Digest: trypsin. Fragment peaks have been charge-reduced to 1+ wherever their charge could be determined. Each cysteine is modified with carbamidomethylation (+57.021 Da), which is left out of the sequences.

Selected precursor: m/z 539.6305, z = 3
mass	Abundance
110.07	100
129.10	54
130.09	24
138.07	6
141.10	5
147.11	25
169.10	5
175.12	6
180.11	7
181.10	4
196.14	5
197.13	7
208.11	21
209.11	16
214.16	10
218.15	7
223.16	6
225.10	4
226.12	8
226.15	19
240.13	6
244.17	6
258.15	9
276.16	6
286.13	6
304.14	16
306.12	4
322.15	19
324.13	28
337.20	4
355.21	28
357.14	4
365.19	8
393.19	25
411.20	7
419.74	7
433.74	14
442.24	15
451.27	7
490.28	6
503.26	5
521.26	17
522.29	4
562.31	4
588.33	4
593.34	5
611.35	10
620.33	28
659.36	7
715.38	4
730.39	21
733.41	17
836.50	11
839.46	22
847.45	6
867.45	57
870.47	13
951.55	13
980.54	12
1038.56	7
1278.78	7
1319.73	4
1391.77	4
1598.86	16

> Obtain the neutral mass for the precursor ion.
The m/z less the proton mass (1.00728), all multiplied by 3, is 1615.870 Da.

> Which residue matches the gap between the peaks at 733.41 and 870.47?
A gap of 137.06 fits histidine (H), residue mass 137.06.

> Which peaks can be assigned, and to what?
147.11 -> y1, 276.16 -> y2, 521.26 -> y5, 620.33 -> y6, 733.41 -> y7, 870.47 -> y8, 1038.56 -> y10, 1391.77 -> y14, 226.12 -> b2, 129.10 -> y1-H2O, 130.09 -> y1-NH3, 258.15 -> y2-H2O, 209.11 -> y4-NH3++, 208.11 -> b2-H2O, 562.31 -> b6-NH3, 730.39 -> b8-NH3, 867.45 -> b9-NH3, 433.74 -> b9-H2O++, 980.54 -> b10-NH3, 490.28 -> b10-H2O++, 141.10 -> internal-PA-CO, 169.10 -> internal-PA, 226.15 -> internal-PK, 110.07 -> imm. H

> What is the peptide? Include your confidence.
QPAGPKPAHIVSGTEK
Confidence: 99%
Also possible: none

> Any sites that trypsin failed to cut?
It has none.

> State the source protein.
Large ribosomal subunit protein eL21 (SFRICE_005363, A0A2H1WP35, Spodoptera frugiperda), residues 218 to 233; it is shared, with other genes numbering 2.